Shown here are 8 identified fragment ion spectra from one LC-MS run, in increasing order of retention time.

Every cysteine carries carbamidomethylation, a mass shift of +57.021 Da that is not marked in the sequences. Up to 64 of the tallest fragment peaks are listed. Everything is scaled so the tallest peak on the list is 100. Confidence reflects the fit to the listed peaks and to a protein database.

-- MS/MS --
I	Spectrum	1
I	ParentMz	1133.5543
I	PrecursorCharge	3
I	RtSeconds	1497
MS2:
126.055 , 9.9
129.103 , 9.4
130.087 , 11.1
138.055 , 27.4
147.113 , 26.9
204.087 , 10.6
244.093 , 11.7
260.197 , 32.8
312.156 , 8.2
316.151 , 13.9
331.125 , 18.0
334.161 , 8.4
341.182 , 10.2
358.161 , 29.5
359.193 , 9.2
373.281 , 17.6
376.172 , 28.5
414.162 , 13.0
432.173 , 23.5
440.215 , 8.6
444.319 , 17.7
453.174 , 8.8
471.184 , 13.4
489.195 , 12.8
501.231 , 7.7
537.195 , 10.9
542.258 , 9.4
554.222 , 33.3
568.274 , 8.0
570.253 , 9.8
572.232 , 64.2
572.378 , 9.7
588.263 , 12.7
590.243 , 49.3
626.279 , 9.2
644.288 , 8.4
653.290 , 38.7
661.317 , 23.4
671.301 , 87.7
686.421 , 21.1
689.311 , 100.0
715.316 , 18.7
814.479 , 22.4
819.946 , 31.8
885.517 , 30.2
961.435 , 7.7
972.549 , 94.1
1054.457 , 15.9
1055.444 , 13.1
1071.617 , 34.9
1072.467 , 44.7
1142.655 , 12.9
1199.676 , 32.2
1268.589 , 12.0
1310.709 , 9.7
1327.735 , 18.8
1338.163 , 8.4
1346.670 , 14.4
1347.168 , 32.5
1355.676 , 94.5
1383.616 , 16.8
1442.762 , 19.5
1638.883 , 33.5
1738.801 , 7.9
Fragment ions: 147.113 [y1], 260.197 [y2], 373.281 [y3], 444.319 [y4], 572.378 [y5], 686.421 [y6], 814.479 [y7], 885.517 [y8], 972.549 [y9], 1071.617 [y10], 1142.655 [y11], 1199.676 [y12], 1327.735 [y13], 1442.762 [y14], 1638.883 [y16], 819.946 [y16²⁺], 1355.676 [y28²⁺], 432.173 [b5], 590.243 [b7], 689.311 [b8], 129.103 [y1-H2O], 130.087 [y1-NH3], 1310.709 [y13-NH3], 1346.670 [y28-H2O²⁺], 1347.168 [y28-NH3²⁺], 414.162 [b5-H2O], 572.232 [b7-H2O], 671.301 [b8-H2O], 661.317 [a8], 244.093 [int. DQ], 312.156 [int. PVD], 331.125 [int. SGGE], 440.215 [int. QPVD], 568.274 [int. PVDQGA]
Top candidate: TSGGESAVPGTGTGTGSNNQPVDQGAVSAQNQAIIK (0.99)
Chemical formula: C138H228N44O56 | Error: +1.9 ppm | Stretches of unproven order: T1-E5, S6-A7, P9-Q20, P21-V22

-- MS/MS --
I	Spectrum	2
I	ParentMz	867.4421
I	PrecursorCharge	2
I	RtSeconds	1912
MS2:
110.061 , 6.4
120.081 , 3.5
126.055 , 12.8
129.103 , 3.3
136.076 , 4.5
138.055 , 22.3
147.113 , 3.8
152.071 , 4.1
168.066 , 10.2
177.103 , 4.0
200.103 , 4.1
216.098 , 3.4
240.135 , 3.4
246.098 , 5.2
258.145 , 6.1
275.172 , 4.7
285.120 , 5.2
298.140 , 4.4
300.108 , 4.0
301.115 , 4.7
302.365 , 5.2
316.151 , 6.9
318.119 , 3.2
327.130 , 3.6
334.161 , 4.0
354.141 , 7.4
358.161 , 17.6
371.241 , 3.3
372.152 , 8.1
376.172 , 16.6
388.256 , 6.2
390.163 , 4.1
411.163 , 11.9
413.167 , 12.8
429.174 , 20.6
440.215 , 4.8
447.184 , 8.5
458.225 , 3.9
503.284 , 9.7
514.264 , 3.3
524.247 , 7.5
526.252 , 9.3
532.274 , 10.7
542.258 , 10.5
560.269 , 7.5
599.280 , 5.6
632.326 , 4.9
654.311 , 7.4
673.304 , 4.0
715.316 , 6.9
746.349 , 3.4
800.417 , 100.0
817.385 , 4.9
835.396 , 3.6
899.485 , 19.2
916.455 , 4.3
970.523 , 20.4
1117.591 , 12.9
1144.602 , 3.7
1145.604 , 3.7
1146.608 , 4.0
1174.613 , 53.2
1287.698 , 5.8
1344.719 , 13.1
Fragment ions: 147.113 [y1], 275.172 [y2], 388.256 [y3], 503.284 [y4], 632.326 [y5], 800.417 [y7], 899.485 [y8], 970.523 [y9], 1117.591 [y10], 1174.613 [y11], 1287.698 [y12], 1344.719 [y13], 390.163 [b5], 447.184 [b6], 560.269 [b7], 835.396 [b10], 129.103 [y1-H2O], 258.145 [y2-NH3], 301.115 [b4-H2O], 372.152 [b5-H2O], 429.174 [b6-H2O], 542.258 [b7-H2O], 599.280 [b8-H2O], 746.349 [b9-H2O], 817.385 [b10-H2O], 916.455 [b11-H2O], 532.274 [a7], 216.098 [int. SAG], 298.140 [int. PAE], 358.161 [int. EDI], 413.167 [int. PAED], 526.252 [int. PAEDI], 654.311 [int. PAEDIQ], 120.081 [imm(F)]
Top candidate: SGSSAGIGFAVPAEDIQK (0.99)
Chemical formula: C75H120N20O27 | Error: +3.7 ppm | Stretches of unproven order: S1-A5, P12-A13

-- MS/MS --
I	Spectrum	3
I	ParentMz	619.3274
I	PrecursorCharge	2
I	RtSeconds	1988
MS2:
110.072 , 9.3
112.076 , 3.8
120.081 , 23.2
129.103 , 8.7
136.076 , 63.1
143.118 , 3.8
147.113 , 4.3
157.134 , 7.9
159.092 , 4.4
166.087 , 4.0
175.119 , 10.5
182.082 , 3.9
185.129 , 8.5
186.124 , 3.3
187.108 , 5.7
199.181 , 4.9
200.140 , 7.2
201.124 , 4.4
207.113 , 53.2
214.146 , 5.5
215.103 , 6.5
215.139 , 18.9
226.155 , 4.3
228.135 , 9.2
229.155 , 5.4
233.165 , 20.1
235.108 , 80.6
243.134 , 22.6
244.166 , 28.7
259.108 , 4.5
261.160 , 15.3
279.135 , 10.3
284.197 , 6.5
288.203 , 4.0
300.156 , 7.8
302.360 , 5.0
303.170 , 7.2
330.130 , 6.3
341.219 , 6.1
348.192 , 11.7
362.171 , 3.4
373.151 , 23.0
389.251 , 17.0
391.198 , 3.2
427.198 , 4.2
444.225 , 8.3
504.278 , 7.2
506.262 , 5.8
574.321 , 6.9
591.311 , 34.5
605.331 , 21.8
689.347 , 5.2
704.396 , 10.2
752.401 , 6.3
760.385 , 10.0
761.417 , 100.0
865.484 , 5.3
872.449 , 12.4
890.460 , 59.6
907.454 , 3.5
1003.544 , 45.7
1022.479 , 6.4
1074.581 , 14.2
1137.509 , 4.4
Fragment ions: 175.119 [y1], 288.203 [y2], 389.251 [y3], 504.278 [y4], 591.311 [y5], 704.396 [y6], 761.417 [y7], 890.460 [y8], 1003.544 [y9], 1074.581 [y10], 235.108 [b2], 348.192 [b3], 872.449 [y8-H2O], 207.113 [a2], 157.134 [int. AL-CO], 185.129 [int. AL], 201.124 [int. LS], 215.139 [int. TL], 243.134 [int. LE], 300.156 [int. LEG], 136.076 [imm(Y)]
Top candidate: YALEGLSDTLR (0.99)
Chemical formula: C54H88N14O19 | Error: +4.2 ppm | Stretches of unproven order: none

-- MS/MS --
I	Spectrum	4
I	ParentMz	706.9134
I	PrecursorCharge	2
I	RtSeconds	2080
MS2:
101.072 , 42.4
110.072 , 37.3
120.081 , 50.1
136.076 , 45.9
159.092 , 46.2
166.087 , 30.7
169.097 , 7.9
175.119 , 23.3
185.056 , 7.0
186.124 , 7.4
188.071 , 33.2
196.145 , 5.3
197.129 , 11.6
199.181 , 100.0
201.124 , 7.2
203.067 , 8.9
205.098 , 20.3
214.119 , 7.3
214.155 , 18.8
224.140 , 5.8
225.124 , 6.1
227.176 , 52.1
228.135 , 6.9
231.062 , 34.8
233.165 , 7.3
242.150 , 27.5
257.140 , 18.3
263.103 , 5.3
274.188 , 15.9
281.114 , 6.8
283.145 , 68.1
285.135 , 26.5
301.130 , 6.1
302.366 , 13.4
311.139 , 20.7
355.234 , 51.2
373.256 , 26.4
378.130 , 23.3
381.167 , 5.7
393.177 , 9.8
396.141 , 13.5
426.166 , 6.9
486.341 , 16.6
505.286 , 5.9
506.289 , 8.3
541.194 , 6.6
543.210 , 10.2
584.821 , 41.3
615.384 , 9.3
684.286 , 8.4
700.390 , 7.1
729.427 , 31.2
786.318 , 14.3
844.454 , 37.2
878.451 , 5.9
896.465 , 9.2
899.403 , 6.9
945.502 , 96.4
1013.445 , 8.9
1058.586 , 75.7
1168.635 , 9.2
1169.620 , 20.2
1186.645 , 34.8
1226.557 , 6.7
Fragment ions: 175.119 [y1], 274.188 [y2], 373.256 [y3], 486.341 [y4], 615.384 [y5], 729.427 [y6], 844.454 [y7], 945.502 [y8], 1058.586 [y9], 1186.645 [y10], 227.176 [b2], 355.234 [b3], 1168.635 [y10-H2O], 1169.620 [y10-NH3], 584.821 [y10-H2O²⁺], 199.181 [a2], 214.155 [int. IQ-CO], 242.150 [int. IQ], 101.072 [imm(Q)]
Top candidate: LIQLTDNEIVVR (0.99)
Chemical formula: C62H109N17O20 | Error: +6.2 ppm | Stretches of unproven order: none

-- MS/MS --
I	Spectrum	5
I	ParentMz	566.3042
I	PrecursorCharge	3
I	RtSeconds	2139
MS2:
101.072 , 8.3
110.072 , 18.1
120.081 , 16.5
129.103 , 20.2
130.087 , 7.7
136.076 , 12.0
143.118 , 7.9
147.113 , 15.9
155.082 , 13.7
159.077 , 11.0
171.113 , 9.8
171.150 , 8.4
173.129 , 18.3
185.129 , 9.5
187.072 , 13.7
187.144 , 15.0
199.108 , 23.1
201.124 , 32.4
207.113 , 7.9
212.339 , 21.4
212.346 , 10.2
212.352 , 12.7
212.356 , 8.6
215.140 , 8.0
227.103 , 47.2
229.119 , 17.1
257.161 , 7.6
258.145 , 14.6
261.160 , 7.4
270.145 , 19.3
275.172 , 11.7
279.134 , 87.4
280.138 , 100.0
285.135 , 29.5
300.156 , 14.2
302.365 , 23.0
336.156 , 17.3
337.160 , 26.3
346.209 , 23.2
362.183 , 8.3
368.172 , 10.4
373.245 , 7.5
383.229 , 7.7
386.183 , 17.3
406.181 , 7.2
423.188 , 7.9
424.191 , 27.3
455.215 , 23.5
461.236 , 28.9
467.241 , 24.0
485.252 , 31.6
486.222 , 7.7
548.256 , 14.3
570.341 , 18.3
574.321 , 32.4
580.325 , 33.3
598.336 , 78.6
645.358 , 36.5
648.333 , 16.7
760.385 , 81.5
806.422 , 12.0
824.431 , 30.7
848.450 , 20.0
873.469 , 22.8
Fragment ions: 147.113 [y1], 275.172 [y2], 346.209 [y3], 461.236 [y4], 574.321 [y5], 645.358 [y6], 760.385 [y7], 873.469 [y8], 285.135 [b2], 386.183 [b3], 485.252 [b4], 598.336 [b5], 824.431 [b7], 129.103 [y1-H2O], 130.087 [y1-NH3], 257.161 [y2-H2O], 258.145 [y2-NH3], 368.172 [b3-H2O], 467.241 [b4-H2O], 580.325 [b5-H2O], 806.422 [b7-H2O], 570.341 [a5], 159.077 [int. DA-CO], 173.129 [int. TV-CO], 185.129 [int. AL], 187.072 [int. DA], 199.108 [int. PE-CO], 201.124 [int. TV], 227.103 [int. PE], 229.119 [int. ID], 300.156 [int. IDA], 455.215 [int. PEID], 101.072 [imm(Q)], 110.072 [imm(H)], 120.081 [imm(F)]
Top candidate: FHTVIPEIDALDAQK (0.99)
Chemical formula: C77H121N19O24 | Error: +4.5 ppm | Stretches of unproven order: F1-H2, P6-E7

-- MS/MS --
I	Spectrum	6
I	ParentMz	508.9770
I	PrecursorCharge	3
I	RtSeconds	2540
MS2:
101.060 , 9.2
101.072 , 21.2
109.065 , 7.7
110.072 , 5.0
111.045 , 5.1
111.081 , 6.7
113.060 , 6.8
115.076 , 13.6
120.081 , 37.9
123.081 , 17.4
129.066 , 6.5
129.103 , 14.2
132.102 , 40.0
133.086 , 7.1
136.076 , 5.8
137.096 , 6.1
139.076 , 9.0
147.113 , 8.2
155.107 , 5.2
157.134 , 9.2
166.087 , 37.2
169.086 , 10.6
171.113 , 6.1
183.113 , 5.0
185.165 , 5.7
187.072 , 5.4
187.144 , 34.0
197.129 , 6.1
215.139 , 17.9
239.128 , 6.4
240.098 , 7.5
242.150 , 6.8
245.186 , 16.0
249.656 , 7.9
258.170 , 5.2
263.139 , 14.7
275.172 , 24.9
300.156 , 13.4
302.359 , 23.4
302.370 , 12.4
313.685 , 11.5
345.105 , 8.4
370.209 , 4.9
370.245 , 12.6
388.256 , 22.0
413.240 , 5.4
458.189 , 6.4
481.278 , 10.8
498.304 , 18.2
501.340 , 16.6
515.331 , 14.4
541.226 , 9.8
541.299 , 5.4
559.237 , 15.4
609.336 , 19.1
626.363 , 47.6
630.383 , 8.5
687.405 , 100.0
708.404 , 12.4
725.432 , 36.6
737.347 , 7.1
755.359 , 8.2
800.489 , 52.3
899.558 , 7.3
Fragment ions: 147.113 [y1], 275.172 [y3], 388.256 [y4], 501.340 [y5], 630.383 [y6], 687.405 [y7], 800.489 [y8], 899.558 [y9], 370.245 [b3], 498.304 [b4], 249.656 [b4²⁺], 626.363 [b5], 313.685 [b5²⁺], 725.432 [b6], 129.103 [y1-H2O], 481.278 [b4-NH3], 609.336 [b5-NH3], 708.404 [b6-NH3], 129.066 [int. GA], 171.113 [int. IG], 187.072 [int. GE], 242.150 [int. QI], 300.156 [int. IGE], 370.209 [int. QIQ], 413.240 [int. IGEI], 101.072 [imm(Q)]
Top candidate: KQIQQVIGEILGAK (0.99)
Chemical formula: C68H121N19O20 | Error: +3.7 ppm | Stretches of unproven order: K1-I3, G12-A13

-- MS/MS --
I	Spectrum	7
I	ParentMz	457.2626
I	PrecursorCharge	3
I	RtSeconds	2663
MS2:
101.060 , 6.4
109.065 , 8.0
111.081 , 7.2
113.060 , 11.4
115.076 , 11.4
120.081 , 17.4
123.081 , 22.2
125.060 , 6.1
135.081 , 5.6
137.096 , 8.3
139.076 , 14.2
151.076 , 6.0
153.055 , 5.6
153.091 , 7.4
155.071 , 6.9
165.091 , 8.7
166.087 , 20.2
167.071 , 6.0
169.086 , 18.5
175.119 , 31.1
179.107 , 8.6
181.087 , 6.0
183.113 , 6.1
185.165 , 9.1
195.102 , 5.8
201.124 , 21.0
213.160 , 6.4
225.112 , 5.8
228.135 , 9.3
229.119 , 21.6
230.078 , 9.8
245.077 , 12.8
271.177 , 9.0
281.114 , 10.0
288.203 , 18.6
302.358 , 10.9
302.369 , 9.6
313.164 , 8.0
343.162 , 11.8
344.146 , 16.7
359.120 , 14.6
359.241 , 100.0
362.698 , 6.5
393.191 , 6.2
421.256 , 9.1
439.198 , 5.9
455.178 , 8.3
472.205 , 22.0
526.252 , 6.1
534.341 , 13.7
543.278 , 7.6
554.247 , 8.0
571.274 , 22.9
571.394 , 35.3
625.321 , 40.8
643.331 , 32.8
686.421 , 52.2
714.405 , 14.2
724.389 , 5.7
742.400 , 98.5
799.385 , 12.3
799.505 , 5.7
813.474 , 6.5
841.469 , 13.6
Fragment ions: 175.119 [y1], 288.203 [y2], 359.241 [y3], 571.394 [y5], 686.421 [y6], 799.505 [y7], 228.135 [b2], 343.162 [b3], 472.205 [b4], 571.274 [b5], 799.385 [b7], 271.177 [y2-NH3], 455.178 [b4-NH3], 554.247 [b5-NH3], 543.278 [a5], 344.146 [int. DEV], 359.120 [int. NDE]
Top candidate: LNDEVIDLVALR (0.99)
Chemical formula: C60H104N16O20 | Error: +3.4 ppm | Stretches of unproven order: L1-N2, L8-V9

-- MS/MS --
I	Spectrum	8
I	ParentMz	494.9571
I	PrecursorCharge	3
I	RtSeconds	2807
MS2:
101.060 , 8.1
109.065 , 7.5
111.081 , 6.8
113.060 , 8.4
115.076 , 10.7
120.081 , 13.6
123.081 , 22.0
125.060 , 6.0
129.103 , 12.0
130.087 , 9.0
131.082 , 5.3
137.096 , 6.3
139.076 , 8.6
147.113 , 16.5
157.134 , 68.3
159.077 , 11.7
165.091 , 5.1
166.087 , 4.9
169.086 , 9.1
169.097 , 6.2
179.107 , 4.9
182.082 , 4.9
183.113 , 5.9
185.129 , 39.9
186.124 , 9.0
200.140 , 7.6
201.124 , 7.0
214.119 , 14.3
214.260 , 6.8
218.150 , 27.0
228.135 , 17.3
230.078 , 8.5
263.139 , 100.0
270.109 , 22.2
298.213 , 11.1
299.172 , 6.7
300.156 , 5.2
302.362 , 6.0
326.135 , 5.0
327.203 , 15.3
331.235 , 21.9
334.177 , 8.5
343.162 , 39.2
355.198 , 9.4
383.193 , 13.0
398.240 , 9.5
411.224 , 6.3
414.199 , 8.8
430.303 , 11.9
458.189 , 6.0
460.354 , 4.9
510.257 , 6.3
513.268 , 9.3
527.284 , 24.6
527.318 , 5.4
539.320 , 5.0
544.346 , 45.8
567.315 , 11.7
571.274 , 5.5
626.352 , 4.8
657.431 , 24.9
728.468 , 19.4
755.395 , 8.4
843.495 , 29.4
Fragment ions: 147.113 [y1], 218.150 [y2], 331.235 [y3], 430.303 [y4], 544.346 [y5], 657.431 [y6], 728.468 [y7], 843.495 [y8], 185.129 [b2], 298.213 [b3], 527.284 [b5], 755.395 [b7], 129.103 [y1-H2O], 130.087 [y1-NH3], 200.140 [y2-H2O], 201.124 [y2-NH3], 527.318 [y5-NH3], 510.257 [b5-NH3], 157.134 [a2], 186.124 [int. NV-CO], 214.119 [int. NV], 228.135 [int. LN], 230.078 [int. ND], 299.172 [int. ALN], 300.156 [int. LDA], 327.203 [int. LNV], 343.162 [int. LND], 398.240 [int. ALNV], 414.199 [int. DALN], 458.189 [int. NDLD]
Top candidate: AILNDLDALNVIAK (0.99)
Chemical formula: C66H115N17O21 | Error: +2.8 ppm | Stretches of unproven order: A1-I2, N4-D5

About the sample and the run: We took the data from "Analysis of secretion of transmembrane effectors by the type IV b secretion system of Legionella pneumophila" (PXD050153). The sample was obtained from Legionella pneumophila. The study asks how transmembrane-domain effectors of Legionella pneumophila are secreted by the type IVb (Dot/Icm) secretion system. Bacterial crude membranes were separated on a sucrose density gradient into 12 fractions, and fractions were analysed by in-gel digestion and LC-MS/MS to profile effector localisation. Some inner membrane samples were urea-extracted before analysis. Digest: trypsin. The mass spectrometer used was Q Exactive, with HCD as the fragmentation method.